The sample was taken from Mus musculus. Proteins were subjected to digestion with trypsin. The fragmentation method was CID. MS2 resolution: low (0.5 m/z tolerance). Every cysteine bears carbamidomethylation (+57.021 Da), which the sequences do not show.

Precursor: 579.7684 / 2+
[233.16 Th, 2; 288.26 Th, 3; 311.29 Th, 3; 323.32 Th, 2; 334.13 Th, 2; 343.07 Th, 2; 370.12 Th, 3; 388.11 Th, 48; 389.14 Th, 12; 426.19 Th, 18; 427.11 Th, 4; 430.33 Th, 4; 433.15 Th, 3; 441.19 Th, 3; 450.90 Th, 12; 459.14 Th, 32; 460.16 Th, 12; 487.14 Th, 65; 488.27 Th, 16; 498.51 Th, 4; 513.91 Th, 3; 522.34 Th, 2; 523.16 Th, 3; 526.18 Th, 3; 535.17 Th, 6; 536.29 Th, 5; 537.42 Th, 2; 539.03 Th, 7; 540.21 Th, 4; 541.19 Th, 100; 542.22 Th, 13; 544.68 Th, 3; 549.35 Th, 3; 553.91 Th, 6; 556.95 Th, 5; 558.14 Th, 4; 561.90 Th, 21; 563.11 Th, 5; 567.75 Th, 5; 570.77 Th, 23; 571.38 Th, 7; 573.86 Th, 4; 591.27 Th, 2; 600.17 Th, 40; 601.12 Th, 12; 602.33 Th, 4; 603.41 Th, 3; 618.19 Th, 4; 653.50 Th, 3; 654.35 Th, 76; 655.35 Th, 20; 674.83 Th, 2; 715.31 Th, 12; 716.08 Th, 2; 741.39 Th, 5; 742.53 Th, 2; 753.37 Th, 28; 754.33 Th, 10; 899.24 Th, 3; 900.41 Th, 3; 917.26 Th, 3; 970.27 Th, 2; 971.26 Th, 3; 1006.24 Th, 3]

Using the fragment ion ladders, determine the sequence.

The precursor m/z of 579.7684 at charge 2+ translates to a neutral mass of 1157.522 Da.

With water plus a proton (19.018) as the starting point, the y ladder from the C-terminus reads:
y? 311.29: +292.27 = a gap, perhaps E + Y
y? 426.19: +114.90 = D
y? 541.19: +115.00 = D
y? 654.35: +113.16 = L/I
y? 753.37: +99.02 = V
y? 900.41: +147.04 = a gap consistent with F, or M(+15.99)
Difference between MH+ and the last y ion: 258.12 = a gap consistent with E + E

Reading from the N-terminal end, the b series starts at a proton (1.007):
b? 618.19: +617.18 = a gap, not read here
b? 1006.24: +388.05 = a gap, not read here
The whole peptide (MH+ - H2O) lies 134.28 above the last b ion, matching a gap, not read here

Given the precursor mass, the b ion at 1006.24 and the y ion at 311.29 break bonds that are 157.99 apart: a gap, perhaps A + S, or G + T

Together the steps give [gap 258.12][gap 147.04]VLDD[gap 157.99][gap 134.28], with each open stretch written as its mass. Each L may be isoleucine.

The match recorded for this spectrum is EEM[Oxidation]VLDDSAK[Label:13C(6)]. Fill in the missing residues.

EE accounts for the 258.12 gap (calc. 258.085).
M[Oxidation] accounts for the 147.04 gap (calc. 147.035).
SA accounts for the 157.99 gap (calc. 158.069).
K[Label:13C(6)] accounts for the 134.28 gap (calc. 134.115).
Peptide mass: 1157.522 Da (calculated).

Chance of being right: 0.99
Peaks accounted for: 311.29 y3; 388.11 b3-H2O; 389.14 b3-H2O 13C; 426.19 y4; 427.11 y4 13C; 450.90 y8 2+; 487.14 b4-H2O; 488.27 b4-H2O 13C; 523.16 y5-H2O; 541.19 y5; 542.22 y5 13C; 570.77 prec-H2O 2+; 600.17 b5-H2O; 601.12 b5-H2O 13C; 618.19 b5; 654.35 y6; 655.35 y6 13C; 715.31 b6-H2O; 753.37 y7; 754.33 y7 13C; 900.41 y8; 917.26 b8-H2O; 1006.24 b9